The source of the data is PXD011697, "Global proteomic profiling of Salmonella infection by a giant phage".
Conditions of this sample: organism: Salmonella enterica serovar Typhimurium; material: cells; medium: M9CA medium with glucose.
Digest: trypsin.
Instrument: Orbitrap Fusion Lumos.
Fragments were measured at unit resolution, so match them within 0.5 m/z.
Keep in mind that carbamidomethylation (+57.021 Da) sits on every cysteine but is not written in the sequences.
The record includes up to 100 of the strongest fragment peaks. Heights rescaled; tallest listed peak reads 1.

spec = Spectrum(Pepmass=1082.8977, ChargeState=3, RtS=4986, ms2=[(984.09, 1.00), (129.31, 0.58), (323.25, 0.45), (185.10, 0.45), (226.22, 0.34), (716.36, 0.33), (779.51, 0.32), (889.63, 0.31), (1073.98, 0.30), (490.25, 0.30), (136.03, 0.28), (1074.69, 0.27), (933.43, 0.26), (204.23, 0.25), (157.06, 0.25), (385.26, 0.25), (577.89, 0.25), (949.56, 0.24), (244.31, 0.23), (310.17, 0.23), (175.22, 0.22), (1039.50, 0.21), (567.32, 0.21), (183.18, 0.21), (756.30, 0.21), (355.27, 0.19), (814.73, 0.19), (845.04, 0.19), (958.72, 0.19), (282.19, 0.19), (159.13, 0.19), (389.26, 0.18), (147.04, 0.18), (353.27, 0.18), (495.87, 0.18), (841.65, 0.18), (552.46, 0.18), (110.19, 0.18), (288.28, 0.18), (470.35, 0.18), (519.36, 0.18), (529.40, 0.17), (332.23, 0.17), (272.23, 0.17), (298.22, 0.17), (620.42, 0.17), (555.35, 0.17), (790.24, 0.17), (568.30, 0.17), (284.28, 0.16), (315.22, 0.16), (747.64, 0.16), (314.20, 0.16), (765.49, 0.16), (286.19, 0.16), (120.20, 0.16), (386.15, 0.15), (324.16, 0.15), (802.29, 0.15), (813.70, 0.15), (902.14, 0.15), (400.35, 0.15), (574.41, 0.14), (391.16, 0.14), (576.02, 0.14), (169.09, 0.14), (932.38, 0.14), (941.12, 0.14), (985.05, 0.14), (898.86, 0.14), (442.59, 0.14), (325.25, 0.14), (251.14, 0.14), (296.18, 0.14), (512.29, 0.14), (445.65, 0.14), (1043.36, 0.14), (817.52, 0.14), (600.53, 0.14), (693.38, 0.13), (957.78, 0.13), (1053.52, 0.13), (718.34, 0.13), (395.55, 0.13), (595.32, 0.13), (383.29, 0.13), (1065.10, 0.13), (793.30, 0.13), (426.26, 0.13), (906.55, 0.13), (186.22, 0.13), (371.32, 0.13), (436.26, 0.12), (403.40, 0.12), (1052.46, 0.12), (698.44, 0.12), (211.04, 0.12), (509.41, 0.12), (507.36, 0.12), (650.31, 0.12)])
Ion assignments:
110.19	imm(H)
136.03	imm(Y)
147.04	y1
157.06	a2
185.10	b2
204.23	y2
298.22	b3
332.23	y3
403.40	y4
490.25	y5
620.42	b6
716.36	y7
779.51	y14^2
817.52	y8
898.86	y17^2
949.56	y18^2
957.78	b19^2
984.09	y28^3 or b20-H2O^2
Best hit: IALPPQPVSALVYTPAAHSANLW(+31.99)TPESAQGK - more likely than not
Measured neutral mass: 3245.671 Da